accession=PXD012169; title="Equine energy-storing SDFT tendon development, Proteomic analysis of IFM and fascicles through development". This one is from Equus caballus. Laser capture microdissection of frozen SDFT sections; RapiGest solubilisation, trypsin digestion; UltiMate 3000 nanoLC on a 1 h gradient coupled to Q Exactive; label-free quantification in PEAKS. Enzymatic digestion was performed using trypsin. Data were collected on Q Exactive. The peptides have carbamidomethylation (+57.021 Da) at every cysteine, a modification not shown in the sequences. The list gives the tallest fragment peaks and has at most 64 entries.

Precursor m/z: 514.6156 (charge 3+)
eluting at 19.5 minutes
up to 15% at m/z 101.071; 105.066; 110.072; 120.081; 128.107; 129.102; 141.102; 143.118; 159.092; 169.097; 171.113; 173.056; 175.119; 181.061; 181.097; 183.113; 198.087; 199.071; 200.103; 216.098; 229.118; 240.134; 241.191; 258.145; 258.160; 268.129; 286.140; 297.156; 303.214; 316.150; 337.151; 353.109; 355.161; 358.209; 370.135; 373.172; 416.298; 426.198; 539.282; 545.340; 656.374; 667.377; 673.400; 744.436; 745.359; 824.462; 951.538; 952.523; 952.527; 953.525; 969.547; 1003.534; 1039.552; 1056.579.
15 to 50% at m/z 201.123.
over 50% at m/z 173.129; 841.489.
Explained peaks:
ion	m/z
a2	173.129
y7	841.489
b2	201.123
y1	175.119
y9	1056.579
SQ internal	216.098
LDG internal	286.140
GI-CO internal	143.118
y6	744.436
Imm-Q	101.071
GIS internal	258.145
y5	673.400
b4	373.172
GI internal	171.113
b4-H2O	355.161
y3	416.298
y7-NH3	824.462
y4	545.340
PAQE internal	426.198
QPA internal	297.156
GIS-H2O internal	240.134
DG internal	173.056
y8-H2O	951.538
y8	969.547
PA-CO internal	141.102
y2	303.214
b3	316.150
SQ-H2O internal	198.087
b2-H2O	183.113
y8-NH3	952.523
y9-NH3	1039.552
PA internal	169.097
PAQEL internal	539.282
LD internal	229.118
PAQELK internal	667.377
AQ internal	200.103
y5-NH3	656.374
Proposed sequence: SLDGISQPAQELKR
Chance of being right: 99%
Calculated mass: 1540.8209 Da
Precursor error: +2.6 ppm
Explained intensity: 85%
Cleavages seen: 12 of 13
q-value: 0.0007
Protein: Collagen alpha-3(VI) chain (COL6A3, A0A5F5PTP6)
Residues: 667-680
Neutral mass: 1540.825 Da